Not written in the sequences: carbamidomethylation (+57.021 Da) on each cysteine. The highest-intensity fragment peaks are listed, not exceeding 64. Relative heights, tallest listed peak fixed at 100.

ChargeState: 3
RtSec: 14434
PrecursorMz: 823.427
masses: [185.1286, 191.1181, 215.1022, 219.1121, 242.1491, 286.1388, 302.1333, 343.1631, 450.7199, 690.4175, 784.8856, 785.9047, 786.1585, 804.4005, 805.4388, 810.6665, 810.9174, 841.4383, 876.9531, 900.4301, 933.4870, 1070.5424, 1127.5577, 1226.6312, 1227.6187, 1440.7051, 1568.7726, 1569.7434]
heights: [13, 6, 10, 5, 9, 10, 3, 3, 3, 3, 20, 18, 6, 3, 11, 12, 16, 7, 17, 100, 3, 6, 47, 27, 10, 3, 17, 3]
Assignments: {"900.4301": "y7", "450.7199": "y7^2", "1070.5424": "y9 +GI", "1127.5577": "y10 +G", "1226.6312": "y11 +V", "1440.7051": "y13 +DV", "1568.7726": "y15 +GA", "784.8856": "y15^2", "841.4383": "y16^2 +I", "876.9531": "y17^2 +A", "185.1286": "b2 +AL", "215.1022": "internal DV", "242.1491": "internal AVA", "286.1388": "internal ADV", "302.1333": "internal TEA", "343.1631": "internal GADV"}
Assignment: ALMTEAVAIGADVVGGIPHFENTR 80%; else ALMTEAVALGADVVGGIPHFENTR 10%
The I/L forms fit the peaks equally well.
Precursor neutral mass: 2467.259 Da

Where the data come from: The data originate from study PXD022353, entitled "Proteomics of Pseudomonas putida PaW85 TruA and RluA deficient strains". In terms of species, the sample is from Pseudomonas putida KT2440. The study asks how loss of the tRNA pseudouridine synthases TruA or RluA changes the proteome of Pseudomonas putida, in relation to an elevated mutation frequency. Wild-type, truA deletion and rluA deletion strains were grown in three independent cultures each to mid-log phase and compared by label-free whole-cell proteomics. The sample: strain: PaW85 (KT2440 isogenic); material: whole cells; genotype: truA deletion; medium: M9 glucose + casamino acids; time: mid-log phase. Cleaved with trypsin. The mass spectrometer used for acquisition was LTQ Orbitrap XL.